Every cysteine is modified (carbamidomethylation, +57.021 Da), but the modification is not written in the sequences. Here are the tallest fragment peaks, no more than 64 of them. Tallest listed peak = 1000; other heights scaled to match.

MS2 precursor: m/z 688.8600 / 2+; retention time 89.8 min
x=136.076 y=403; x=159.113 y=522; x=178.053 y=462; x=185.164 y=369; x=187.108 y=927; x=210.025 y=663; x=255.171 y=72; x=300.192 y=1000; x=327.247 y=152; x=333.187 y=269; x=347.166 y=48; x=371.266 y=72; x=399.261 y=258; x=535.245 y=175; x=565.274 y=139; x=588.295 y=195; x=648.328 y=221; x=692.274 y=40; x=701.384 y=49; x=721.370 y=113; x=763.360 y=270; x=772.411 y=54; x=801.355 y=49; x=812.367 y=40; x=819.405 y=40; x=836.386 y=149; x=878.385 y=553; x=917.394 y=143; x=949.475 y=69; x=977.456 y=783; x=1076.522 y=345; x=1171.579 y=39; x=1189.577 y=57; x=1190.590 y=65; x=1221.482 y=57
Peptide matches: {"SVLVVDDISDTGR isolated at M+1": "90%"}
Elemental formula: C57H98N16O23 | Calculated mass: 1374.6991 Da | Share of listed intensity explained: 61% | Precursor neutral mass: 1375.705 Da (M+1 peak) | Residues the ladder does not order: S1-V2, S9-D10, T11-R13
Fragment matches:
x=136.076 y=403 = none; x=159.113 y=522 = a2+; x=178.053 y=462 = none; x=185.164 y=369 = none; x=187.108 y=927 = b2+; x=210.025 y=663 = none; x=255.171 y=72 = none; x=300.192 y=1000 = b3+; x=327.247 y=152 = none; x=333.187 y=269 = y3+; x=347.166 y=48 = none; x=371.266 y=72 = a4+; x=399.261 y=258 = b4+; x=535.245 y=175 = y5+; x=565.274 y=139 = none; x=588.295 y=195 = none; x=648.328 y=221 = y6+; x=692.274 y=40 = none; x=701.384 y=49 = none; x=721.370 y=113 = none; x=763.360 y=270 = y7+; x=772.411 y=54 = none; x=801.355 y=49 = none; x=812.367 y=40 = none; x=819.405 y=40 = none; x=836.386 y=149 = none; x=878.385 y=553 = y8+; x=917.394 y=143 = none; x=949.475 y=69 = none; x=977.456 y=783 = y9+; x=1076.522 y=345 = y10+; x=1171.579 y=39 = none; x=1189.577 y=57 = none; x=1190.590 y=65 = none; x=1221.482 y=57 = none

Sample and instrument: The sample is from Caenorhabditis elegans. Experimental condition: material: whole worms; extract: tryptic digest of worm lysate. The proteins underwent trypsin digestion. Instrument used: Q Exactive.